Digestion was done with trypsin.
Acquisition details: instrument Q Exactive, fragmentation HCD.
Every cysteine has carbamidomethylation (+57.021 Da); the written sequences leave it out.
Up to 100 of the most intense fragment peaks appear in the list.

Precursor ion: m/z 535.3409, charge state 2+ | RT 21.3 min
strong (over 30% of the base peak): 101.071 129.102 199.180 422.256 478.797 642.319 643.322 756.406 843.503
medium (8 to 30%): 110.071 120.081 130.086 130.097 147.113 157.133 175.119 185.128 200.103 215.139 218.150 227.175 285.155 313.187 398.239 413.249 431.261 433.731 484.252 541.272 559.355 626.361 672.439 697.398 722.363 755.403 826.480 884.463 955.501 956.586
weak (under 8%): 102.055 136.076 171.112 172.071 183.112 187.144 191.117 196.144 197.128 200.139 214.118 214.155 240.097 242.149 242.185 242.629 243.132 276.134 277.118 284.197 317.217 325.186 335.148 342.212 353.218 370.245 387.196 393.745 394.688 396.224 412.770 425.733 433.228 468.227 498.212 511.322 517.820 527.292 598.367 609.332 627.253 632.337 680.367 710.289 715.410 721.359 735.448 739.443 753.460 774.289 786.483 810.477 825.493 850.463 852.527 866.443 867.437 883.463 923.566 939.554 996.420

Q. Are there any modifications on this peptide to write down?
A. None.

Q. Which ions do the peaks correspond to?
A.
* 147.113 = y1+
* 218.150 = y2+
* 317.217 = y3+
* 431.261 = y4+
* 559.355 = y5+
* 672.439 = y6+
* 786.483 = y7+
* 393.745 = y7++
* 843.503 = y8+
* 422.256 = y8++
* 956.586 = y9+
* 478.797 = y9++
* 227.175 = b2+
* 284.197 = b3+
* 398.239 = b4+
* 511.322 = b5+
* 753.460 = b7+
* 852.527 = b8+
* 923.566 = b9+
* 129.102 = y1-H2O+
* 130.086 = y1-NH3+
* 200.139 = y2-H2O+
* 413.249 = y4-H2O+
* 826.480 = y8-NH3+
* 939.554 = y9-NH3+
* 735.448 = b7-H2O+
* 199.180 = a2+
* 370.245 = a4+
* 285.155 = int(LGN)
* 342.212 = int(KNV)

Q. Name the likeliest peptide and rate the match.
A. LLGNIKNVAK (0.99)
Another precursor seems to contribute: IAQITGPPDR/2 at m/z 534.30, with y1+ 175.119, b2+ 185.128, b3+ 313.187, y3+ 387.196, y4+ 484.252, y5+ 541.272, y6+ 642.319, y7+ 755.403, y8+ 883.463